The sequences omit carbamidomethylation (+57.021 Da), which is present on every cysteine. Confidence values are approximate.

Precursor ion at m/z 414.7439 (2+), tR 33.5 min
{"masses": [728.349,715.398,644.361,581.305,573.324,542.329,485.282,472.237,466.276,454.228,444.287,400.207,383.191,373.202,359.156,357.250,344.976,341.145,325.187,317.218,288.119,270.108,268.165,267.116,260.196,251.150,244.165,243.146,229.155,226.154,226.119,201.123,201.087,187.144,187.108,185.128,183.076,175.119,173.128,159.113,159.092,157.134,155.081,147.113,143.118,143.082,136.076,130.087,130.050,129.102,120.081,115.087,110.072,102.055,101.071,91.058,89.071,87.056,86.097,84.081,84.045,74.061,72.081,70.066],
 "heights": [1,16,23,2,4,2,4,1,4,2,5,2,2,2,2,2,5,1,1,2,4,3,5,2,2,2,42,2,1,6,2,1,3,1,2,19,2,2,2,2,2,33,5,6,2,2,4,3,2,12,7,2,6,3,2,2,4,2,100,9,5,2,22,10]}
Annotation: 70.066 [immonium P]; 84.045 [immonium E-H2O]; 84.081 [immonium K-NH3]; 86.097 [immonium L/I]; 102.055 [immonium E]; 115.087 [int(AA-CO)]; 129.102 [y1-H2O]; 130.087 [y1-NH3]; 143.082 [int(AA)]; 147.113 [y1]; 157.134 [a2]; 173.128 [int(SL-CO)]; 183.076 [int(AE-H2O)]; 185.128 [b2]; 201.087 [int(AE)]; 201.123 [int(SL)]; 226.154 [y2-H2O]; 244.165 [y2]; 270.108 [int(AES-H2O)]; 288.119 [int(AES)]; 357.250 [y3]; 359.156 [int(AAES)]; 454.228 [b5-H2O]; 472.237 [b5]; 573.324 [y5]; 644.361 [y6]; 715.398 [y7]
First choice: LAAESLPK
ID confidence: high
Modifications: none
Elemental formula: C37H65N9O12
Monoisotopic mass: 827.4753 Da
Cleavages seen: 6 of 7
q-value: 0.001
Protein match: Collagen alpha-3(VI) chain (COL6A3, P12111)
Measured neutral mass: 827.473 Da
Residues whose order the peaks leave open: E4-S5

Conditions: In terms of species, the sample is from Homo sapiens. The sample: material: healthy skin; clinical group: healthy volunteer. The digest was prepared with trypsin. Mass spectrometer: Q Exactive. Fragmentation method: HCD.